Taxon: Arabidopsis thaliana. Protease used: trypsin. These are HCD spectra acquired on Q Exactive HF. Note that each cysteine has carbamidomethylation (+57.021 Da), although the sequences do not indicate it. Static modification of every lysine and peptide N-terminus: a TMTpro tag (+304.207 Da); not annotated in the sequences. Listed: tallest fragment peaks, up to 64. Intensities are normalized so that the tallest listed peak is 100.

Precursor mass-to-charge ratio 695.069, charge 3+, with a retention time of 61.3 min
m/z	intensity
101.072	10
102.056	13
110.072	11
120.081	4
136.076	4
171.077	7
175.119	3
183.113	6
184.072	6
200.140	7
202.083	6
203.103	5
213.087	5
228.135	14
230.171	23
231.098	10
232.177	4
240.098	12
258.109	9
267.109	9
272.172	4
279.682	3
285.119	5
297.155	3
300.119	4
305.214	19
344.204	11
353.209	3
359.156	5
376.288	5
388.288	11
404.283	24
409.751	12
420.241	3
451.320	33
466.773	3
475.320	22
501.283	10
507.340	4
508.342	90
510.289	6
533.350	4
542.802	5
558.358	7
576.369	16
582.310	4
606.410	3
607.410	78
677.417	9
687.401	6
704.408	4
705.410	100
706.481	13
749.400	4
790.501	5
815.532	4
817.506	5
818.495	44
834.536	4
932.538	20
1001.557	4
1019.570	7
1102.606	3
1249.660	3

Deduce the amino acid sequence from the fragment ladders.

At charge 3+, a precursor m/z of 695.069 gives a neutral mass of 2082.185 Da.

Start at 19.018 (water plus a proton) and follow the y series from the C-terminus:
y1 451.320: +432.302 = K(+304.21)
y2 508.342: +57.022 = G
y3 607.410: +99.068 = V
y4 706.481: +99.071 = V
y5 834.536: +128.055 = Q
Remaining mass between the last y ion and MH+: 1248.66 = a gap, left open

With a proton (1.007) as the starting point, the b ladder from the N-terminus reads:
b1 404.283: +403.276 = V with the terminal +304.21
b2 475.320: +71.037 = A
b3 576.369: +101.049 = T
b4 705.410: +129.041 = E
b5 818.495: +113.085 = L/I
b6 932.538: +114.043 = N
b7 1019.570: +87.032 = S
b9 1249.660: +230.090 = maybe E + T, or M + V; order not shown

These singly charged ions give only part of the sequence: VATELNS[230.090]QVVGK. Any L could be I.

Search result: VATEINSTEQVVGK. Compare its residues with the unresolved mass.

230.090 Da is TE, whose residues add up to 230.090.
Whole peptide: calculated 2082.182 Da, measured 2082.185.

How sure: secure, 99%
Fragment ions:
| m/z | ion |
|---|---|
| 451.32 | y1 |
| 508.34 | y2 |
| 607.41 | y3 |
| 706.48 | y4 |
| 834.54 | y5 |
| 404.28 | b1 |
| 475.32 | b2 |
| 576.37 | b3 |
| 705.41 | b4 |
| 818.50 | b5 |
| 932.54 | b6 |
| 1019.57 | b7 |
| 1249.66 | b9 |
| 817.51 | y5-17 |
| 558.36 | b3-18 |
| 687.40 | b4-18 |
| 1001.56 | b7-18 |
| 1102.61 | b8-18 |
| 376.29 | a1 |
| 677.42 | a4 |
| 790.50 | a5 |
| 184.07 | int NS-18 |
| 200.14 | int IN-28 |
| 202.08 | int NS |
| 203.10 | int TE-28 |
| 213.09 | int TE-18 |
| 228.14 | int IN |
| 231.10 | int TE |
| 240.10 | int EQ-18 |
| 258.11 | int EQ |
| 359.16 | int TEQ |
| 101.07 | immonium Q |
| 102.06 | immonium E |
| 305.21 | intact tag |